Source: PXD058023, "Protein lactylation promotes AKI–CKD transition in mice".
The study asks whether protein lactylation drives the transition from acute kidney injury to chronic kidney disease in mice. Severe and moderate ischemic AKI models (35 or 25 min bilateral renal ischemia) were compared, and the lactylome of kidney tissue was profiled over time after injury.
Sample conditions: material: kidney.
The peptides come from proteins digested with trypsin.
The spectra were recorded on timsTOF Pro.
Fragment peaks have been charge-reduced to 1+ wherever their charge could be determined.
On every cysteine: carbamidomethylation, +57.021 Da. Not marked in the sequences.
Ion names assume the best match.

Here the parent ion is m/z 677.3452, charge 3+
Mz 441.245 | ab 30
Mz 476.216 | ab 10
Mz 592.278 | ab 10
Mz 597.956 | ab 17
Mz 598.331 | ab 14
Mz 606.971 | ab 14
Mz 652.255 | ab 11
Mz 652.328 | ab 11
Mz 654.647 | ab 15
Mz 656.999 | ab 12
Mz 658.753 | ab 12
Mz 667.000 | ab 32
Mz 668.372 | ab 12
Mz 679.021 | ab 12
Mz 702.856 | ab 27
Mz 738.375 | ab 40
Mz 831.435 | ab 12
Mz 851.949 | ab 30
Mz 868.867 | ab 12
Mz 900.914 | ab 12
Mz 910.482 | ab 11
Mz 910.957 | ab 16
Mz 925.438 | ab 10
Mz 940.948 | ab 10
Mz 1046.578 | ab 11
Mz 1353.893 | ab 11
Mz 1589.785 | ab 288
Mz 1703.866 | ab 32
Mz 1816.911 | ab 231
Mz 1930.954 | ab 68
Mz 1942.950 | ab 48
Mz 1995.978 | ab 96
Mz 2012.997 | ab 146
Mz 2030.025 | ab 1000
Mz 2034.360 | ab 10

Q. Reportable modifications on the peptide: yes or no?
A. Yes. Modification(s): hydroxyisobutyrylation on K10.

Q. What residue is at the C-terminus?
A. Lysine (K).

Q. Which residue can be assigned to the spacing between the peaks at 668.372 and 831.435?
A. The gap equals 163.063 and corresponds to tyrosine (Y), which has a residue mass of 163.063.

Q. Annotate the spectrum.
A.
| m/z | ion |
|---|---|
| 441.25 | b4 |
| 652.33 | y10^2 |
| 668.37 | y6 |
| 702.86 | y11^2 |
| 738.38 | y12^2 |
| 831.44 | y7 |
| 851.95 | y14^2 |
| 1589.79 | y13 |
| 1816.91 | y15 |
| 1930.95 | y16 |
| 2030.03 | prec |

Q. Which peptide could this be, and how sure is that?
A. VNNLNATEEK[hydroxyisobutyryl]YHEALAK (90%)

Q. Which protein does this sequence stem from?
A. Superoxide dismutase [Mn], mitochondrial (Sod2, P09671), residues 59 to 75.